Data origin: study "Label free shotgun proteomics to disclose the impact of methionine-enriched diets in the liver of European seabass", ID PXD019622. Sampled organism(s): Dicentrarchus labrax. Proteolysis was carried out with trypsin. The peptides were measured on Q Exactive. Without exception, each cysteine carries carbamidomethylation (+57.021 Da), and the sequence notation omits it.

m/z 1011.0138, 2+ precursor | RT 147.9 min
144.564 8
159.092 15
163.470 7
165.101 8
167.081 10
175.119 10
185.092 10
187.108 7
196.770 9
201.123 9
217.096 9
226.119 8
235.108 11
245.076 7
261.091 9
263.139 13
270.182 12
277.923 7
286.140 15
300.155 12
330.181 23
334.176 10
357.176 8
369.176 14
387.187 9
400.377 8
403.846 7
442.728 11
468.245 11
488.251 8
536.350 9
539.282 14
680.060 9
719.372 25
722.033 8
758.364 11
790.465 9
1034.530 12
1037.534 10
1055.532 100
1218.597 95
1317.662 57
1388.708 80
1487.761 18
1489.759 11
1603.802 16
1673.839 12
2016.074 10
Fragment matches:
- y8, 1055.53
- y9, 1218.60
- y11, 1388.71
- y10, 1317.66
- b3-H2O, 330.18
- y12, 1487.76
- int(ADV), 286.14
- int(VY), 263.14
- int(VAV), 270.18
- y14, 1673.84
- int(LAD), 300.16
- y5, 758.36
- b2, 235.11
- int(AVY), 334.18
- int(PS-H2O), 167.08
- y8-H2O, 1037.53
- y1, 175.12
- int(PS), 185.09
- int(SLAD), 387.19
- int(SL), 201.12
- b2-H2O, 217.10
- int(ADVA), 357.18
Top candidate: FSLADVAVYPSICYLFR
Match probability: 99%
Competing matches: none
Mods: only the fixed ones
Elemental formula: C96H141N21O25S
Matched intensity: 67%
Backbone bonds with an ion: 9 of 16
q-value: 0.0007
From protein: Glutathione S-transferase rho (A0A8P4G7K0)
Residues: 142-158
Protein's organism: Dicentrarchus labrax
Precursor neutral mass: 2020.013 Da
Specificity: one end was not made by the enzyme